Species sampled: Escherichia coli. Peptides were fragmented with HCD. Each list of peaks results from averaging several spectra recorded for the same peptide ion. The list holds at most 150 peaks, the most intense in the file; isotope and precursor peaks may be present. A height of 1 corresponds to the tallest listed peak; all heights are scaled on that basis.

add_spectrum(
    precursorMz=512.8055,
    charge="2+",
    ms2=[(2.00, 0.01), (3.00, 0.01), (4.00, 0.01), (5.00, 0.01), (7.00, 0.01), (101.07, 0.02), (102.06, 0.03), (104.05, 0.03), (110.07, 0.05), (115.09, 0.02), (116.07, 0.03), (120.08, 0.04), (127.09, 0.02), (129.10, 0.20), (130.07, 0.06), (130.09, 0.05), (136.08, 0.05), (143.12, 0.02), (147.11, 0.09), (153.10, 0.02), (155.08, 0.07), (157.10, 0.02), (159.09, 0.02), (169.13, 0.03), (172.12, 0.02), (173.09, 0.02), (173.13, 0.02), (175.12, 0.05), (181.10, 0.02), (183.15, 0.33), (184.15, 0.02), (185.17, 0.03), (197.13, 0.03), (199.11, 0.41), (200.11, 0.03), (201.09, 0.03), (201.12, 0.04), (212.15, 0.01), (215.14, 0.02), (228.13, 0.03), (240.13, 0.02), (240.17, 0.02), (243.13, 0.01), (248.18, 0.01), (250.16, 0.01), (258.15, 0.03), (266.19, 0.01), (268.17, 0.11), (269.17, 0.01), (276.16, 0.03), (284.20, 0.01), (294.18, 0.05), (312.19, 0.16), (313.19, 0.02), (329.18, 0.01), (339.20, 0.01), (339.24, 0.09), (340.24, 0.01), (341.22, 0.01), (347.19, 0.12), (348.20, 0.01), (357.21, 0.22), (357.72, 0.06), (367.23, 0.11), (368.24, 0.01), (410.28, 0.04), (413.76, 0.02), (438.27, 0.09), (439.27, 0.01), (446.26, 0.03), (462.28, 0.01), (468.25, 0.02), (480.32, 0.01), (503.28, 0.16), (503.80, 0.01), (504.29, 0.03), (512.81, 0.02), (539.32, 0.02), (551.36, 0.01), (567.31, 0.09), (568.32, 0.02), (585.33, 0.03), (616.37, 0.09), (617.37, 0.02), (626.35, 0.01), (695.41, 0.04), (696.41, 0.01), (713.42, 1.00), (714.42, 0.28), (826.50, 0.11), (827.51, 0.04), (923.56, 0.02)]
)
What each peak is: 147.11 -> y1+ +K; 276.16 -> y2+ +E; 347.19 -> y3+ +A; 446.26 -> y4+ +V; 503.28 -> y5+ +G; 616.37 -> y6+ +L; 713.42 -> y7+ +P; 357.21 -> y7++; 826.50 -> y8+ +I; 413.76 -> y8++; 923.56 -> y9+ +P; 462.28 -> y9++; 199.11 -> b2+ +TP; 312.19 -> b3+ +I; 129.10 -> y1-H2O+; 130.09 -> y1-NH3+; 258.15 -> y2-H2O+; 329.18 -> y3-H2O+; 695.41 -> y7-H2O+; 181.10 -> b2-H2O+; 294.18 -> b3-H2O+; 284.20 -> a3+; 503.80 -> precursor-H2O++; 512.81 -> precursor++; 157.10 -> internal-GV; 173.09 -> internal-AE-CO; 201.09 -> internal-AE; 228.13 -> internal-GVA; 268.17 -> internal-PLG; 341.22 -> internal-LGVA; 367.23 -> internal-PLGV; 438.27 -> internal-PLGVA; 567.31 -> internal-PLGVAE; 102.06 -> imm(E); 200.11 -> b2+ isotope; 269.17 -> internal-PLG isotope; 313.19 -> b3+ isotope; 348.20 -> y3+ isotope; 357.72 -> y7++ isotope; 368.24 -> internal-PLGV isotope; 439.27 -> internal-PLGVA isotope; 504.29 -> y5+ isotope; 568.32 -> internal-PLGVAE isotope; 617.37 -> y6+ isotope; 696.41 -> y7-H2O+ isotope; 714.42 -> y7+ isotope; 827.51 -> y8+ isotope
ID: TPIPLGVAEK
Conf.: firm
PTMs: none
Formula: C47H81N11O14
Monoisotopic mass: 1023.5964 Da
Share of listed intensity explained: 74%
Order not shown by the fragments: none